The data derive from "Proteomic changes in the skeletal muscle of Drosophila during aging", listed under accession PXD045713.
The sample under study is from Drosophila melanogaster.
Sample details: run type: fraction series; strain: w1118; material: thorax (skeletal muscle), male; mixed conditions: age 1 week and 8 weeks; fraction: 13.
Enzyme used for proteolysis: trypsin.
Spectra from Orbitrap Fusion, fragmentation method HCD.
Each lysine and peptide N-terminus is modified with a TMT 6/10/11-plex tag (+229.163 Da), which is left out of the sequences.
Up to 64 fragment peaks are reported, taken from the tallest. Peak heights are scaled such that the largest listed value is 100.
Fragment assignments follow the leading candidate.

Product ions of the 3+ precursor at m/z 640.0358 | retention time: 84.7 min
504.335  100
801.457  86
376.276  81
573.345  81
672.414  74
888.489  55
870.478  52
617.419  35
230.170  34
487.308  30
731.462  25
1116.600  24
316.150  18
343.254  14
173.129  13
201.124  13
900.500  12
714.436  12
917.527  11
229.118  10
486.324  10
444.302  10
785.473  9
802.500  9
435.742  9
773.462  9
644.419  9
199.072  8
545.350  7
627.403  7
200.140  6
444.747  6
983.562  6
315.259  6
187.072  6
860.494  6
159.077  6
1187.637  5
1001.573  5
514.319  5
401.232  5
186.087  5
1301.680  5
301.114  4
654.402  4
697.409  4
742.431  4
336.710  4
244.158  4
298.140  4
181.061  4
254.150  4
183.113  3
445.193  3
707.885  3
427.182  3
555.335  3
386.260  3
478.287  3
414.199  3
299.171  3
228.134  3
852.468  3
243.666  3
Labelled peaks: 159.077: int. DA-CO; 173.129: int. SL-CO; 183.113: int. SL-H2O; 186.087: int. AN; 187.072: int. DA; 200.140: int. NL-CO; 201.124: int. SL; 228.134: int. NL; 229.118: int. EV; 230.170: whole tag; 244.158: y2-NH3++; 298.140: int. VES-H2O; 299.171: int. ANL; 301.114: int. DAN; 315.259: a1+; 316.150: int. VES; 343.254: b1+; 376.276: y1+; 414.199: int. LDAN; 444.302: b2+; 445.193: int. EVES; 486.324: y2-H2O+; 487.308: y2-NH3+; 504.335: y2+; 545.350: a3+; 555.335: b3-H2O+; 573.345: b3+; 617.419: y3+; 644.419: a4+; 654.402: b4-H2O+; 672.414: b4+; 714.436: y4-NH3+; 731.462: y4+; 773.462: a5+; 785.473: y5-NH3+; 801.457: b5+; 802.500: y5+; 860.494: a6+; 870.478: b6-H2O+; 888.489: b6+; 900.500: y6-NH3+; 917.527: y6+; 983.562: b7-H2O+; 1001.573: b7+; 1116.600: b8+; 1187.637: b9+; 1301.680: b10+
Ranking:
- ITEVESLDANLQK | 0.99
PTMs: only the fixed ones; Mass error: +1.6 ppm; Explained intensity: 92%; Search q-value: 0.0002; Taxon: Drosophila melanogaster; Neutral mass: 1917.086 Da